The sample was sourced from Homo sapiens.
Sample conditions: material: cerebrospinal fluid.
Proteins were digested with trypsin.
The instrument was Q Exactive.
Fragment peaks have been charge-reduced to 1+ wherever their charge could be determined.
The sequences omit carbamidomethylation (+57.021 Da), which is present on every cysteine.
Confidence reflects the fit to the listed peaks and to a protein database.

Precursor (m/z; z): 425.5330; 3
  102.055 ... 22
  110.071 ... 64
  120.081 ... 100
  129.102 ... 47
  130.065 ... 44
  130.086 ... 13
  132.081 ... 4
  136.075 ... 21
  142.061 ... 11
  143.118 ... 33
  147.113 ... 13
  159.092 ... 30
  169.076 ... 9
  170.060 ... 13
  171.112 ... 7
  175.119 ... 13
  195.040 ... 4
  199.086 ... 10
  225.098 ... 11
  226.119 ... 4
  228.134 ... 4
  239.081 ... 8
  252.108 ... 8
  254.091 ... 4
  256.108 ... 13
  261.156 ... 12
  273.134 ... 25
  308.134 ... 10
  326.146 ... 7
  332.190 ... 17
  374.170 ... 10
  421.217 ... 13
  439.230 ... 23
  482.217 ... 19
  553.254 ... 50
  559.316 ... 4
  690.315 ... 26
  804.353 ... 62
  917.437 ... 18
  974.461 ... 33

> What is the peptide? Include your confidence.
{"NWGLGGHAFCR": "99%"}

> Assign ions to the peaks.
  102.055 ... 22 none
  110.071 ... 64 imm H
  120.081 ... 100 imm F
  129.102 ... 47 none
  130.065 ... 44 none
  130.086 ... 13 none
  132.081 ... 4 none
  136.075 ... 21 none
  142.061 ... 11 none
  143.118 ... 33 int GL-28
  147.113 ... 13 none
  159.092 ... 30 imm W
  169.076 ... 9 none
  170.060 ... 13 none
  171.112 ... 7 int GL
  175.119 ... 13 y1
  195.040 ... 4 none
  199.086 ... 10 none
  225.098 ... 11 none
  226.119 ... 4 none
  228.134 ... 4 int GLG
  239.081 ... 8 none
  252.108 ... 8 int GGH
  254.091 ... 4 none
  256.108 ... 13 none
  261.156 ... 12 none
  273.134 ... 25 a2
  308.134 ... 10 none
  326.146 ... 7 none
  332.190 ... 17 none
  374.170 ... 10 y6^2
  421.217 ... 13 none
  439.230 ... 23 none
  482.217 ... 19 y3
  553.254 ... 50 y4
  559.316 ... 4 none
  690.315 ... 26 y5
  804.353 ... 62 y7
  917.437 ... 18 y8
  974.461 ... 33 y9